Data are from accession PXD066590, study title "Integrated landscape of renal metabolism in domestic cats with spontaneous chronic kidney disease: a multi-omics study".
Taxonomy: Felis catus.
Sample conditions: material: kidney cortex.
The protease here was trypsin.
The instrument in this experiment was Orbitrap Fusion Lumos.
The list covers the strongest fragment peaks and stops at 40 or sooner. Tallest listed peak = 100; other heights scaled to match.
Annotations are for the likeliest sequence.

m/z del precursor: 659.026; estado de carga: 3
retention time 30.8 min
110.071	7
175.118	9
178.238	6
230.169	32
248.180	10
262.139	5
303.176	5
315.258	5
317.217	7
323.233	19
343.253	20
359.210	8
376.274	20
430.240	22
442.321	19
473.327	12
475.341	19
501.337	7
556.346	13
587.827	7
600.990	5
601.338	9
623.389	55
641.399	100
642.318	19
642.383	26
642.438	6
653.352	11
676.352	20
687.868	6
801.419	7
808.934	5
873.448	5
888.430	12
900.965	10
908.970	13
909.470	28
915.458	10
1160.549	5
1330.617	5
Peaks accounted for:
110.07 imm. H
175.12 y1+
230.17 cleaved tag
323.23 y3++
359.21 b1+
587.83 y7++
601.34 b3+
653.35 precursor-NH3+++
687.87 y9++
801.42 b5+
808.93 y11++
915.46 b6+
1330.62 b9+
Match: [TMT6plex]-ELEAENYHDIK[TMT6plex]R, probability 99%
Mods: a TMT 6/10/11-plex tag on the N-terminus and a TMT 6/10/11-plex tag on K11
Calculated monoisotopic mass: 1974.0576 Da
Share of listed intensity explained: 22%
Bond coverage: 6 of 11
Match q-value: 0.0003
Precursor neutral mass: 1974.056 Da
Order not fixed by the main ion series: L2-E3, A4-E5, Y7-D9, I10-K11